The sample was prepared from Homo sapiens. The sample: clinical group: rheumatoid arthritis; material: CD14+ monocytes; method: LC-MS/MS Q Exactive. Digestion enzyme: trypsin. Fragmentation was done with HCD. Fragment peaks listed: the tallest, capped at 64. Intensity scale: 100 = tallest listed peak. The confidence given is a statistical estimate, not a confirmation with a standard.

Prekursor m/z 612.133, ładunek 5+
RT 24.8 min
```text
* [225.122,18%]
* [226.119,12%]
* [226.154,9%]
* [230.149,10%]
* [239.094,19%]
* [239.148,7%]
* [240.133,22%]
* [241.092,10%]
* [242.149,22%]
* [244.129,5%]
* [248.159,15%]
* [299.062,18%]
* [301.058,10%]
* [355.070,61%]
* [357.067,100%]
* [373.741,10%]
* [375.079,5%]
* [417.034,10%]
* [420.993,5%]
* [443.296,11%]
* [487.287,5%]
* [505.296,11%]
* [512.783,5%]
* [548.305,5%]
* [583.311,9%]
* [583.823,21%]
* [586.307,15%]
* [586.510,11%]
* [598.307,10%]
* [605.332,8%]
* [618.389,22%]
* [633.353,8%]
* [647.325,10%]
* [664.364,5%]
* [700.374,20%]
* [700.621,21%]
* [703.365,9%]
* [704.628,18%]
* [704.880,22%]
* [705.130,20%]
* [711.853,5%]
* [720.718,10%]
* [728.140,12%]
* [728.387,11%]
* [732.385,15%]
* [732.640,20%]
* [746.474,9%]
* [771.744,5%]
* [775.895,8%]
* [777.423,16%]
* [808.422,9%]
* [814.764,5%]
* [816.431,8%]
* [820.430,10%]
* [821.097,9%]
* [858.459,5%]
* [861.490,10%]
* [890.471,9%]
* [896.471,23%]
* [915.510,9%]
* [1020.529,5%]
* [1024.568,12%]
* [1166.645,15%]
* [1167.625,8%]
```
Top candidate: LQKDLEGLSQRHEEKVAAYDKLEKTK
Confidence in the match: 0.99
Modified residues: none; Bonds covered: 13 of 25; Measured neutral mass: 3055.629 Da
Explained peaks: 896.471 -> b15 2+, 242.149 -> b2, 618.389 -> y5, 583.823 -> y10 2+, 225.122 -> b2-NH3, 777.423 -> y20 3+, 248.159 -> y2, 1166.645 -> y10, 1024.568 -> y8, 505.296 -> y4, 720.718 -> y18 3+, 861.490 -> y7, 820.430 -> y21 3+, 230.149 -> y2-H2O, 373.741 -> y6 2+, 746.474 -> y6, 633.353 -> y11 2+, 548.305 -> y9 2+, 487.287 -> y4-H2O, 512.783 -> y8 2+